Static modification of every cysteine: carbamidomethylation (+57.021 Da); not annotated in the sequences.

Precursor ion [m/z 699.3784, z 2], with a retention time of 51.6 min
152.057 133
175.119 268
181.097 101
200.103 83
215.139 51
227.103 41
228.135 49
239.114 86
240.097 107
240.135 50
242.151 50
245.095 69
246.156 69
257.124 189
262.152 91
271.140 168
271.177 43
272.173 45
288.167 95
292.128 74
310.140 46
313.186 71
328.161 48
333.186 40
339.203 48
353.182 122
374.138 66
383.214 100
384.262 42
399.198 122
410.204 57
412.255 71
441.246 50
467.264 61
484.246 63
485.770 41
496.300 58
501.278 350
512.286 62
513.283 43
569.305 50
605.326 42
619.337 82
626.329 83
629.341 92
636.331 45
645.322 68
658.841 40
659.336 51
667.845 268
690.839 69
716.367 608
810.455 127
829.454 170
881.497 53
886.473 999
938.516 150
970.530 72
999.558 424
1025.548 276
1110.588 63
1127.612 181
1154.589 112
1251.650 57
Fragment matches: 175.119 = y1; 200.103 = internal AQ; 240.135 = internal PAA; 242.151 = internal QL; 257.124 = internal QQ; 262.152 = y2; 271.140 = b3; 328.161 = internal AQQ; 333.186 = y3; 399.198 = b4; 412.255 = internal QLGI; 441.246 = internal AQQL; 501.278 = y5; 512.286 = b5; 569.305 = b6; 619.337 = y12-H2O++; 629.341 = y6; 716.367 = y7; 829.454 = y8; 886.473 = y9; 999.558 = y10; 1110.588 = y11-NH3; 1127.612 = y11
Peptide call: AAQQLGISQPAASR
Confidence: 0.99
Other candidates: n/a
PTMs: none
Formula: C58H100N20O20
Theoretical neutral mass: 1396.7423 Da
Error: -0.0 ppm
Explained intensity: 57%
Bonds covered: 10 of 13
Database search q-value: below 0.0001
Observed mass: 1396.742 Da
Looks chimeric with: M(+15.99)PESGASNLLHAR (2+, m/z 699.84): 245.095 = b2; 246.156 = y2; 374.138 = b3; 383.214 = y3; 496.300 = y4; 810.455 = y7; 881.497 = y8; 938.516 = y9; 1025.548 = y10; 1154.589 = y11; 1251.650 = y12

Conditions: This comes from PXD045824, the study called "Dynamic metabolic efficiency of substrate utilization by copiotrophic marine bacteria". Species in the dataset: Alteromonas macleodii and Ruegeria pomeroyi DSS-3. The sample: strain: DSS-3; material: cells; medium: glucose + acetate. Proteins were subjected to digestion with trypsin. Acquired on Orbitrap Fusion.